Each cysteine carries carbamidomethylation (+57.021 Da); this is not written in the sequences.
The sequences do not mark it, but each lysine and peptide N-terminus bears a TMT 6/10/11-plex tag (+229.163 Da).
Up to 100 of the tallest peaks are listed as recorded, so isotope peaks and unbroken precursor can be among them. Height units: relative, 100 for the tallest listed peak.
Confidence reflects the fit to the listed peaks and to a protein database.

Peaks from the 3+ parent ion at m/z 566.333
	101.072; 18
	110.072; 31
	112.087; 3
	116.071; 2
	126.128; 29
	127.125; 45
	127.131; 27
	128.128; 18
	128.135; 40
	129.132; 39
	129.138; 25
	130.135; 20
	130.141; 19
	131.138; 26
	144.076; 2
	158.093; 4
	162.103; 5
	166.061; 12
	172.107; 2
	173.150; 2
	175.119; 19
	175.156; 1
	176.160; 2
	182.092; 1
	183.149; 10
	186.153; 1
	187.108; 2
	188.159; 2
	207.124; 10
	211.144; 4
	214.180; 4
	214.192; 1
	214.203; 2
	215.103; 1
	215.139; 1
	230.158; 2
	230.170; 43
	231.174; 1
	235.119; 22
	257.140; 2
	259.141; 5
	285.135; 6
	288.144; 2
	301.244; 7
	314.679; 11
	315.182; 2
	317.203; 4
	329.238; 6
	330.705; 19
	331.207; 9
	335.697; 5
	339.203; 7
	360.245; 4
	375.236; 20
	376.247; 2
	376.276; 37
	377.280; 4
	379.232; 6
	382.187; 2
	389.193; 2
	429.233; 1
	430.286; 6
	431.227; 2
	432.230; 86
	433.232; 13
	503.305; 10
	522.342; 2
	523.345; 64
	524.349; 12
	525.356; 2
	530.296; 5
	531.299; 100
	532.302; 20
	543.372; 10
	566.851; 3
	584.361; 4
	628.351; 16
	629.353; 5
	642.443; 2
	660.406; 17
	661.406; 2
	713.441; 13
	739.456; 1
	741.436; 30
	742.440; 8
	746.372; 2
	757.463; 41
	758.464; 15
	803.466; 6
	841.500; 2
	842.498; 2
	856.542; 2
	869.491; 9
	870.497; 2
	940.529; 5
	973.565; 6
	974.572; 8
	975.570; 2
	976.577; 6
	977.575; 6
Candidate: SDVPIQAPHFK (99%)
Modified residues: only the fixed ones
Chemical formula: C73[13C]8H127N17[15N]2O20
Calculated mass: 1695.9714 Da
Share of listed intensity explained: 83%
Bond coverage: 10 of 10
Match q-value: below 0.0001
Protein match: Titin (Ttn, A2ASS6)
Organism: Mus musculus
Order taken from the database: none
Peak annotations: {"531.299": "b3+", "432.230": "b2+", "523.345": "y2+", "127.125": "reporter", "230.170": "intact tag", "757.463": "y4+", "128.135": "reporter", "129.132": "reporter", "376.276": "y1+", "110.072": "H immonium", "741.436": "b5+", "126.128": "reporter", "127.131": "reporter", "131.138": "reporter", "129.138": "reporter", "235.119": "int(PH)", "532.302": "b3+ iso1", "130.135": "reporter", "330.705": "y3++", "130.141": "reporter", "101.072": "Q immonium", "128.128": "reporter", "660.406": "y3+", "628.351": "b4+", "758.464": "y4+ iso1", "433.232": "b2+ iso1", "713.441": "a5+", "524.349": "y2+ iso1", "207.124": "int(PH-CO)", "503.305": "a3+", "183.149": "int(PI-CO)", "869.491": "b6+", "331.207": "y3++ iso1", "742.440": "b5+ iso1", "339.203": "int(PIQ)", "379.232": "y4++", "285.135": "int(HF)", "940.529": "b7+", "629.353": "b4+ iso1", "211.144": "int(PI)", "377.280": "y1+ iso1", "317.203": "b1+", "257.140": "int(HF-CO)", "841.500": "a6+", "661.406": "y3+ iso1", "382.187": "int(PHF)", "525.356": "y2+ iso2", "870.497": "b6+ iso1", "187.108": "int(DV-CO)", "842.498": "a6+ iso1", "215.103": "int(DV)", "231.174": "intact tag iso1"}

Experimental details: Biological source: Mus musculus. Conditions of this sample: material: skeletal muscle. For digestion, trypsin was used. Spectra from Q Exactive HF.